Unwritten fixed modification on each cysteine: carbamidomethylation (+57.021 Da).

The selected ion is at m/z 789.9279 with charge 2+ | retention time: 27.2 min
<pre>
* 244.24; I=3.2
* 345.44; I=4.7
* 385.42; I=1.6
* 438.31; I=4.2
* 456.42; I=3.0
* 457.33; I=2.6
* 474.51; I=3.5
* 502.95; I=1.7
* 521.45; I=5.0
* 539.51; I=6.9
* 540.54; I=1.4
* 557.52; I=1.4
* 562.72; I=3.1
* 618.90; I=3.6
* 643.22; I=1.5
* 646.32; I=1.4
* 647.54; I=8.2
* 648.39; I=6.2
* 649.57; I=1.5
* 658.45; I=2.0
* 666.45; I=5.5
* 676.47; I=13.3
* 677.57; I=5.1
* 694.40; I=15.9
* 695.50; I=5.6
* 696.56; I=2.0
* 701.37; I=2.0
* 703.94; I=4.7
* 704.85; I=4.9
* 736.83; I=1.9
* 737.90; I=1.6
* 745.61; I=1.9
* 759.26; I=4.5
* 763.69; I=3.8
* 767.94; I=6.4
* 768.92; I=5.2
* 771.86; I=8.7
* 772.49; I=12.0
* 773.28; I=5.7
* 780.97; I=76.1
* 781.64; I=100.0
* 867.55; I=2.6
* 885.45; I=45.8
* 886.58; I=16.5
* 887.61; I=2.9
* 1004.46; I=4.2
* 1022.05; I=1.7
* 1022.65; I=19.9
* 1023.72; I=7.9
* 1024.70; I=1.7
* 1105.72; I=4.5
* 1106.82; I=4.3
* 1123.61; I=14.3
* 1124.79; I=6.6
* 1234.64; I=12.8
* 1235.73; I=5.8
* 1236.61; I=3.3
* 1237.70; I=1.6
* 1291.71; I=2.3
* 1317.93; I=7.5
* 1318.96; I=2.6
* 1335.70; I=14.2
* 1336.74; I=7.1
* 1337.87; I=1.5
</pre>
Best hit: ATLGLTHPSNIETPK
How sure: firm, 99%
PTMs: none
Molecular formula: C69H115N19O23
Monoisotopic mass: 1577.8413 Da
Error: -0.0 ppm
Bonds covered: 10 of 14
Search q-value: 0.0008
Stretches of unproven order: A1-T2, P8-S9, N10-I11, P14-K15
Peak annotations: y_2 244.24, b_5-H2O 438.31, b_5 456.42, y_11++ 618.90, y_12++ 647.54, a_7 666.45, b_7-H2O 676.47, b_7-H2O iso1 677.57, b_7 694.40, b_7 iso1 695.50, y_6 701.37, y_13++ 703.94, prec-H2O++ 780.97, y_8-H2O 867.55, y_8 885.45, y_8 iso1 886.58, y_9-H2O 1004.46, y_9 1022.65, y_9 iso1 1023.72, b_11 1105.72, y_10 1123.61, y_10 iso1 1124.79, b_12 1234.64, b_12 iso1 1235.73, b_13 1335.70, b_13 iso1 1336.74

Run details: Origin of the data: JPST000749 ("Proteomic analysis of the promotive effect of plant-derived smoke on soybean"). The study uses proteomics to examine how plant-derived smoke promotes the growth of soybean. Recorded for this sample: organism: Glycine max (soybean). Cleaved with trypsin. The peptides were measured on LTQ Orbitrap. The fragment scans are low resolution (about ±0.5 m/z).